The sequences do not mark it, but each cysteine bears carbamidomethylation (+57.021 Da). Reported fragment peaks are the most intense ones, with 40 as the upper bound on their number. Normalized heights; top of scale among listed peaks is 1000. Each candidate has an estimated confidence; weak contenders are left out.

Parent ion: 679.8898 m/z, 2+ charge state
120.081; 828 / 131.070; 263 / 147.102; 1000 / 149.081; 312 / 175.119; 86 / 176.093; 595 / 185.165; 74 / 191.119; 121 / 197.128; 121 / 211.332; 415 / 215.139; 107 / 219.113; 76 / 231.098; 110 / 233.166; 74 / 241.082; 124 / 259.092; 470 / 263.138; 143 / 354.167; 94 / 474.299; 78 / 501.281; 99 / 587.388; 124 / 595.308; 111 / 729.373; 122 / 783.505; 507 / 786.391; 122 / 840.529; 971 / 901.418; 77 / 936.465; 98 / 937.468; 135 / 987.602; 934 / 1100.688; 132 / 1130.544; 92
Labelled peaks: 175.119 -> y1 | 474.299 -> y4 | 587.388 -> y5 | 783.505 -> y7 | 840.529 -> y8 | 987.602 -> y9 | 1100.688 -> y10 | 259.092 -> b2 | 241.082 -> b2-H2O | 354.167 -> b3-H2O | 231.098 -> a2 | 197.128 -> int PV | 120.081 -> imm(F)
Peptide: EEIFGPVLSIVR (very high)
Mods: none; Chemical formula: C63H103N15O18; Intensity explained: 53%; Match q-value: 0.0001; Protein: methylmalonate-semialdehyde dehydrogenase (CoA acylating) (mmsA, Q57B58); Observed mass: 1357.765 Da; Stretches of unproven order: P6-V7, S9-V11

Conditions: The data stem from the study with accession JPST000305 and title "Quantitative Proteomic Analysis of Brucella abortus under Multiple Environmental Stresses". Material from Brucella abortus was analysed. Recorded for this sample: strain: 104-M; material: cells. Enzyme used for proteolysis: trypsin. Instrument = Q Exactive.